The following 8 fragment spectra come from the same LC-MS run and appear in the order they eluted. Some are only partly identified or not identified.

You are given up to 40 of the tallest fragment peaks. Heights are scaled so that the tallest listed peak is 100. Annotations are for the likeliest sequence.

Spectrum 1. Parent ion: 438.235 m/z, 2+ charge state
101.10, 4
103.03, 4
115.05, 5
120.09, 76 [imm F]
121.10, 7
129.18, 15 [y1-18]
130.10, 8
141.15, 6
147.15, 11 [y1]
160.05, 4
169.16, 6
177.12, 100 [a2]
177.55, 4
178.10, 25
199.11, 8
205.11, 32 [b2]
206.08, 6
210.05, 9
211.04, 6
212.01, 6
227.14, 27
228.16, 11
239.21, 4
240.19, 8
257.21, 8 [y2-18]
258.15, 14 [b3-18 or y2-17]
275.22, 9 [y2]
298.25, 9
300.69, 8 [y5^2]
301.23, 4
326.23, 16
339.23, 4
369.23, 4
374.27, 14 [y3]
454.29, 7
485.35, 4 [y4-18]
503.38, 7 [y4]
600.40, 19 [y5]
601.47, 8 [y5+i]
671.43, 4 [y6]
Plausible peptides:
- GFAPEVQK (99%)
Bonds covered: 6 of 7
Precursor neutral mass: 874.455 Da

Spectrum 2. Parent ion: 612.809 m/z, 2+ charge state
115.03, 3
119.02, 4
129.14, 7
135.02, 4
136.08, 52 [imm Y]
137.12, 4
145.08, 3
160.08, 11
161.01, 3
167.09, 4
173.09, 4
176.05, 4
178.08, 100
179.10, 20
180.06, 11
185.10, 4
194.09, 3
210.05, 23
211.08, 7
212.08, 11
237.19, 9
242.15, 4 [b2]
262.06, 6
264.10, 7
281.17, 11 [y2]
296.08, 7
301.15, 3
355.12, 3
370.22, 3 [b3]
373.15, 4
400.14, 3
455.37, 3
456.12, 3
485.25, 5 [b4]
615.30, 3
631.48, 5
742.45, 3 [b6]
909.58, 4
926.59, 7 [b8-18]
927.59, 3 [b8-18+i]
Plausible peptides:
- KIQDEQTTYV (90%)
Bonds covered: 5 of 9
Precursor neutral mass: 1223.603 Da

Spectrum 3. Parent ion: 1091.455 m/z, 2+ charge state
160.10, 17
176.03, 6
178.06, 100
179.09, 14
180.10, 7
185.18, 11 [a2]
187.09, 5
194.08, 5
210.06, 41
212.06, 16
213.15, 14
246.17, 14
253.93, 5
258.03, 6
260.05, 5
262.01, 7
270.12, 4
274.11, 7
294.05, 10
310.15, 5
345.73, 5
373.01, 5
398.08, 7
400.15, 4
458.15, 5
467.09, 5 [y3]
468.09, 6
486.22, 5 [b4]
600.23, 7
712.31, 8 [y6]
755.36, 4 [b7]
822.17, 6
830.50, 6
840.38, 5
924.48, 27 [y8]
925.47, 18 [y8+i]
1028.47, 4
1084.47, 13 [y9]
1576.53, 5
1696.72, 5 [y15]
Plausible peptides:
- VILC(cam)PDGQSQC(cam)PDGSTC(cam)C(cam)K (90%)
Bonds covered: 6 of 18
Precursor neutral mass: 2180.895 Da

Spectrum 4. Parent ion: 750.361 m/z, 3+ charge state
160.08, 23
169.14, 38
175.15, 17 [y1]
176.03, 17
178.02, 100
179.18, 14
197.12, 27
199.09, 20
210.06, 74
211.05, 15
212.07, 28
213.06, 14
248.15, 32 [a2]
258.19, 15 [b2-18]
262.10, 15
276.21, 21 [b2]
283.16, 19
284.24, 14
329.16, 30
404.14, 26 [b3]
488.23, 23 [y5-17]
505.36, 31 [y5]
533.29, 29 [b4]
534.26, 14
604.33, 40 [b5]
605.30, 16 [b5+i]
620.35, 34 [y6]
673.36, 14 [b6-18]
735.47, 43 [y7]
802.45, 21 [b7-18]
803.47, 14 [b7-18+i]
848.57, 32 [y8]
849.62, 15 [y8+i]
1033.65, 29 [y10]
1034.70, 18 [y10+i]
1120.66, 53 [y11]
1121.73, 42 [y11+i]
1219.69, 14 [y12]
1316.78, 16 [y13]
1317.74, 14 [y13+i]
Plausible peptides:
- (cam)-AFQEASELPVSGQLDDATSAR (70%)
Precursor neutral mass: 2248.061 Da

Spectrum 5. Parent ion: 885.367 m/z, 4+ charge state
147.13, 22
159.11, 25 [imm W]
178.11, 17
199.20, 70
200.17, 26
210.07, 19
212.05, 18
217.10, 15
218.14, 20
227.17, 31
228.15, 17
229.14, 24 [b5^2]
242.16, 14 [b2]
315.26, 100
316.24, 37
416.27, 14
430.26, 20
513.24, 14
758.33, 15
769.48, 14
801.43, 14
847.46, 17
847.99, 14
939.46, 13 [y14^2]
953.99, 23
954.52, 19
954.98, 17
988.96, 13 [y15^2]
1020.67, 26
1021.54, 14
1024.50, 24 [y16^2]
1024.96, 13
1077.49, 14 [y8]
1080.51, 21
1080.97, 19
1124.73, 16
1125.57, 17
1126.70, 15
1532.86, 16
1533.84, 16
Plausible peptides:
- LQSGAWGC(cam)C(cam)PFVQAVC(cam)C(cam)EDHVH(cam)C(cam)C(cam)PSGFR (25%)
- LQSGAWGC(cam)C(cam)PFVQAVC(cam)C(cam)EDH(cam)VHC(cam)C(cam)PSGFR (10%)
Precursor neutral mass: 3537.439 Da

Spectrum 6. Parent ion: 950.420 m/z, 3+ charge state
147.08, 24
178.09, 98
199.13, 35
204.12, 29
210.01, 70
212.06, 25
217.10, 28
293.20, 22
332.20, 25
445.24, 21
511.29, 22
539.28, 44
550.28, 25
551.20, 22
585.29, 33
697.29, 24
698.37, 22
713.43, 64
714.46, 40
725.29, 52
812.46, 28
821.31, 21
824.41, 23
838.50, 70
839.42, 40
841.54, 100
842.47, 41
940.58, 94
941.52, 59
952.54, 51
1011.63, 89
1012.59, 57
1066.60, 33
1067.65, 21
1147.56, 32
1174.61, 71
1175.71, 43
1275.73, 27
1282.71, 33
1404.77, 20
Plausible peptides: unknown
Precursor neutral mass: 2848.238 Da

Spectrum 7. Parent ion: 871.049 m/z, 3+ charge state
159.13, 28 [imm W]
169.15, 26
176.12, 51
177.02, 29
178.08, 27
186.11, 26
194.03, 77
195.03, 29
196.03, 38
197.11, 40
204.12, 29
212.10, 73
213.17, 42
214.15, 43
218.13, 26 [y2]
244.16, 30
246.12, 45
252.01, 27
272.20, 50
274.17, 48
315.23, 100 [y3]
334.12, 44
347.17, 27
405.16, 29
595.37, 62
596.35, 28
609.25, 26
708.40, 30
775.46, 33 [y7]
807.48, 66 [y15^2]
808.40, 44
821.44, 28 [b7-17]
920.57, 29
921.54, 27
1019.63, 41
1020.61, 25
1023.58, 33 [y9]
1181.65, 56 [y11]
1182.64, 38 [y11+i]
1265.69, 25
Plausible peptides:
- LLN(-nh3)NWDVC(cam)ADM(ox)VGTFTDTEDPAK (20%)
- LLNN(-nh3)WDVC(cam)ADM(ox)VGTFTDTEDPAK (20%)
Precursor neutral mass: 2610.125 Da

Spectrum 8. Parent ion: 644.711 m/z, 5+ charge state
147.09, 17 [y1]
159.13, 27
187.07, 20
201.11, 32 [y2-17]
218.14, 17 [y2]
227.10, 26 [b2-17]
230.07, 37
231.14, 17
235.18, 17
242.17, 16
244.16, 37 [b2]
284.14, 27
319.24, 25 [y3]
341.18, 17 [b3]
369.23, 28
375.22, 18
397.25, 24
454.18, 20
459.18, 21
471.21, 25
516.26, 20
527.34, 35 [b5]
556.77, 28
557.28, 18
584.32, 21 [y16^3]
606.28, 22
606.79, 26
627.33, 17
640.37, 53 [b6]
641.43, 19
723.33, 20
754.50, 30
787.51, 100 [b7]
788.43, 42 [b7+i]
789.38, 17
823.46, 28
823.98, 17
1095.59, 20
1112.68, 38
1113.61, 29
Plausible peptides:
- KDPEGLFLQDNIVAEFSVDENGH(cam)MSATAK (20%)
- KDPEGLFLQDNIVAEFSVDENGHM(cam)SATAK (5%)
Precursor neutral mass: 3218.519 Da

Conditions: Protease used: trypsin. These are HCD spectra. The fragment scans are low resolution (about ±0.5 m/z).